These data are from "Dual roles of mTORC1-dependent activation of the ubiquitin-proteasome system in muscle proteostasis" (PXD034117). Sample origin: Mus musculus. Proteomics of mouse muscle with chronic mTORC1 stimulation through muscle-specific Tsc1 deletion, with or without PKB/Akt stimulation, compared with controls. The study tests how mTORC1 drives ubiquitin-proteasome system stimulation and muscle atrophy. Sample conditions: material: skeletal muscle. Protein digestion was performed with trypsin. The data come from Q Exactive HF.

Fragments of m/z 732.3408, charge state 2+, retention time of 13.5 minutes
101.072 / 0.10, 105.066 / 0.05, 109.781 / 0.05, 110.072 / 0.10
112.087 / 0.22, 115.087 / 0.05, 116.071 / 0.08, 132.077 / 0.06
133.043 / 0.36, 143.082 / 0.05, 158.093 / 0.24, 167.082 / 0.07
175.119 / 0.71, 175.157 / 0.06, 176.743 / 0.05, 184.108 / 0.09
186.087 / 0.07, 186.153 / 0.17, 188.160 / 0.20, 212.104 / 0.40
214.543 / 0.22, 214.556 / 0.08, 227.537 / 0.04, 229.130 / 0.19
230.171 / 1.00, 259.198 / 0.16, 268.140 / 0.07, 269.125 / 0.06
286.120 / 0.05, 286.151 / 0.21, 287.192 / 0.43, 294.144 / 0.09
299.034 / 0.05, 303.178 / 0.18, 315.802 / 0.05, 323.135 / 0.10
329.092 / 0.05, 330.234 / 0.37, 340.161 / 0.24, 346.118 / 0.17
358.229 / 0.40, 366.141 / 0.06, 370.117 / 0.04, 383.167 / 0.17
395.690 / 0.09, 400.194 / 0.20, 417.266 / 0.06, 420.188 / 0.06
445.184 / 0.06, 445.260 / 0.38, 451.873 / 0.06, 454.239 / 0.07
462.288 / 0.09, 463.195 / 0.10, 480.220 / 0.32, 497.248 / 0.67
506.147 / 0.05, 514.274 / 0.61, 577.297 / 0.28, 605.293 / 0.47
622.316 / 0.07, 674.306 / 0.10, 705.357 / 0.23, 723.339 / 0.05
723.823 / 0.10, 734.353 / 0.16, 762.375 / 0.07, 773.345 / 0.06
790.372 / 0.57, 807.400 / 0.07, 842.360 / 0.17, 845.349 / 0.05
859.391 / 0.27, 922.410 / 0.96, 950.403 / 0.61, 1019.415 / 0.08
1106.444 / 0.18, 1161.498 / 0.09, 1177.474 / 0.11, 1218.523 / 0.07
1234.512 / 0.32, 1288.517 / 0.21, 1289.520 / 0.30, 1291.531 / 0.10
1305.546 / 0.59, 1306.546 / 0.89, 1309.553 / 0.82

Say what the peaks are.
101.072 is immonium Q; 112.087 is immonium R-NH3; 133.043 is immonium C(cam); 158.093 is y1-NH3; 175.119 is y1; 184.108 is int PN-CO; 186.087 is int QG; 212.104 is int PN; 230.171 is tag ion; 259.198 is a1; 286.151 is y2-NH3; 287.192 is b1; 303.178 is y2; 330.234 is a2; 340.161 is int PNQ; 346.118 is int C(cam)QG; 358.229 is b2; 400.194 is y3-NH3; 417.266 is a3; 445.260 is b3; 497.248 is y4-NH3; 506.147 is int C(cam)QGC(cam); 514.274 is y4; 577.297 is a4; 605.293 is b4; 674.306 is y5; 723.339 is prec-H2O(2+); 723.823 is prec-NH3(2+); 762.375 is a6; 773.345 is b6-NH3; 790.372 is b6; 842.360 is y7-NH3; 859.391 is y7; 922.410 is a7; 950.403 is b7; 1019.415 is y8; 1106.444 is y9; 1161.498 is b9; 1177.474 is y10

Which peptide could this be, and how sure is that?
(tmt)-GASC(cam)QGC(cam)PNQR (very strong, 99%)

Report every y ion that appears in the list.
y1, y2, y4, y5, y7, y8, y9 and y10.